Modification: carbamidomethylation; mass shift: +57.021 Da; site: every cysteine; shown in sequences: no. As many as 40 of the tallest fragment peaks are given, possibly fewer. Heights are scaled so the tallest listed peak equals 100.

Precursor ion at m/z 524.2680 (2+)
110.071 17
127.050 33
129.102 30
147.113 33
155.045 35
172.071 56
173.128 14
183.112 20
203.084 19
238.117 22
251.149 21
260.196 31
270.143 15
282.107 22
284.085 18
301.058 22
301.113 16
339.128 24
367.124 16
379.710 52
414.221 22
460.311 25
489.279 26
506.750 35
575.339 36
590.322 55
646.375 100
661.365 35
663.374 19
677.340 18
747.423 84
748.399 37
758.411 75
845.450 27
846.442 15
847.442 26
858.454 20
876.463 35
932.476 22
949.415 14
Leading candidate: GNETADTVLK, probability 99%
PTMs: none
Theoretical neutral mass: 1046.5244 Da
Precursor error: -2.8 ppm
Explained intensity: 42%
Bonds covered: 7 of 9
Order not shown by the fragments: G1-N2, T7-V8
Annotation: 646.375 (y6); 747.423 (y7); 172.071 (b2); 575.339 (y5); 155.045 (b2-NH3); 876.463 (y8); 147.113 (y1); 260.196 (y2); 129.102 (y1-H2O); 460.311 (y4); 858.454 (y8-H2O); 284.085 (b3-NH3); 301.113 (b3)

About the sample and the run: The sample is from Homo sapiens. Fragmentation type: HCD.